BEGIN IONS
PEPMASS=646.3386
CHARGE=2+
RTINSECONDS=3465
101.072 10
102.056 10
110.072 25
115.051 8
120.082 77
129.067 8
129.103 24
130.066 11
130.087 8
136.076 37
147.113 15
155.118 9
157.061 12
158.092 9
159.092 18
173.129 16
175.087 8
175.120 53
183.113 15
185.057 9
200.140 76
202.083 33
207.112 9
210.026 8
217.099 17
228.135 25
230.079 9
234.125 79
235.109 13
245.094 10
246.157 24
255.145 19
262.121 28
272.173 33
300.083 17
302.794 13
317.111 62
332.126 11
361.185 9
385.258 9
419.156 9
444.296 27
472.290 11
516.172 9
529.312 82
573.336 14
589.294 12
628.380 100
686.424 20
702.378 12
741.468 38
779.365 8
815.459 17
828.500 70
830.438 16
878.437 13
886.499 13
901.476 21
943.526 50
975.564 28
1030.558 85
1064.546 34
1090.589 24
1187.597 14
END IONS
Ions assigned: 175.120 (y1 +R); 272.173 (y2 +P); 385.258 (y3 +L); 472.290 (y4 +S); 529.312 (y5 +G); 628.380 (y6 +V); 741.468 (y7 +I); 828.500 (y8 +S); 975.564 (y9 +F); 1090.589 (y10 +D); 202.083 (b2 +SN); 317.111 (b3 +D); 158.092 (y1-NH3); 255.145 (y2-NH3); 185.057 (b2-NH3); 300.083 (b3-NH3); 207.112 (FS-CO internal); 217.099 (FS-H2O internal); 230.079 (ND internal); 235.109 (FS internal); 120.082 (immonium F)
Ranked matches:
#1 SNDFSIVGSLPR, probability 0.99
Formula: C56H90N16O19; Calculated mass: 1290.6568 Da; Precursor mass error: +4.5 ppm; Bonds covered: 10 of 11; Residues whose order the peaks leave open: S1-N2

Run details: Species in the dataset: Mus musculus and Rattus norvegicus. Enzyme: trypsin. Fragmentation was carried out by HCD.